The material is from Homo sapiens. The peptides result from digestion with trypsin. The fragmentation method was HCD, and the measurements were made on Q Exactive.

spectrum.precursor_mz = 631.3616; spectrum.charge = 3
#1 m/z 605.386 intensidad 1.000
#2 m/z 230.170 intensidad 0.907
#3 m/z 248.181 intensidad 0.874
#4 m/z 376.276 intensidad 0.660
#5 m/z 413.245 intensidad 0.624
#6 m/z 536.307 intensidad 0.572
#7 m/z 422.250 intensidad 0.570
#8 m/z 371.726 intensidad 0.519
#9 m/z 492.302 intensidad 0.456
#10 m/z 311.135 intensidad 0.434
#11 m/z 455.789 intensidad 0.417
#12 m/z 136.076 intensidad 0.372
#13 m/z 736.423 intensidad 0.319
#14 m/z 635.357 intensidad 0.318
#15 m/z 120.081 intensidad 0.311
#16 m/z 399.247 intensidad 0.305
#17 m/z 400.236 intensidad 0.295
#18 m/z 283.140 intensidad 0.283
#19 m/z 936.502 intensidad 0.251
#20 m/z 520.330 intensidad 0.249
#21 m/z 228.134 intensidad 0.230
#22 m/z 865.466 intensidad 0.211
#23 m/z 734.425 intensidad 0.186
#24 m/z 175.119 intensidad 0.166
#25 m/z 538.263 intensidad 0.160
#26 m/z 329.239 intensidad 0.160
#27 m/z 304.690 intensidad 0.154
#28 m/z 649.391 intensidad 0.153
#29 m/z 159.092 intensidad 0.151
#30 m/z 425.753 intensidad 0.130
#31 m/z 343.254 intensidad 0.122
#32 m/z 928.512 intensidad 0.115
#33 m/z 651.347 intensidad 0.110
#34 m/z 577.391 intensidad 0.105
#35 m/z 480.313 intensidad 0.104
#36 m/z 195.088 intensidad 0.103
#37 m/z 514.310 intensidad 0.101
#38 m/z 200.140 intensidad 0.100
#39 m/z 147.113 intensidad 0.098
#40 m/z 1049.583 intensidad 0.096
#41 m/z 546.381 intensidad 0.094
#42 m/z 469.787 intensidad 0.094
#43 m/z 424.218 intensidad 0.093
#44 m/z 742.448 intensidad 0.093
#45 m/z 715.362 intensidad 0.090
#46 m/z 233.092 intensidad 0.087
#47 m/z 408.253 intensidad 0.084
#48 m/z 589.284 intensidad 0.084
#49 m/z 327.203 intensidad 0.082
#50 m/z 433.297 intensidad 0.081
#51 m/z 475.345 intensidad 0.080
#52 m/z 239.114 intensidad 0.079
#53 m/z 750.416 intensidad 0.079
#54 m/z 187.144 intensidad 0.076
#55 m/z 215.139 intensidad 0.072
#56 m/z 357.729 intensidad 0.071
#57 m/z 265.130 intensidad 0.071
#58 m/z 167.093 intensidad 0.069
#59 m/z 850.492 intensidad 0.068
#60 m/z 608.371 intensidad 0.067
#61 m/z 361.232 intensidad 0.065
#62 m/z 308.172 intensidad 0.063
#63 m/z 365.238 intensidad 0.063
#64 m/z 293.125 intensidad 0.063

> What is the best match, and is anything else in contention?
[TMT6plex]-VYLHTLAESIC[Carbamidomethyl]K[TMT6plex]
Reliability: confident, 99%
Not ruled out: n/a

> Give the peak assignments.
136.076 Y immonium, 187.144 int. TL-CO, 215.139 int. TL, 230.170 cleaved tag, 239.114 int. HT, 329.239 b1, 371.726 b4^2+, 376.276 y1, 413.245 b5-H2O^2+, 422.250 b5^2+, 469.787 b6-H2O^2+, 492.302 b2, 514.310 b7^2+, 536.307 y2, 577.391 a3, 605.386 b3, 649.391 y3, 736.423 y4, 742.448 b4, 865.466 y5, 936.502 y6, 1049.583 y7

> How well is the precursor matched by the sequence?
Theory gives m/z 631.3620; the error is then -0.7 ppm.

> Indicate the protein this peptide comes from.
Guanylate cyclase soluble subunit alpha-1 (GUCY1A1, Q02108), residues 69 to 80.

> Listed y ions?
y1, y2, y3, y4, y5, y6 and y7.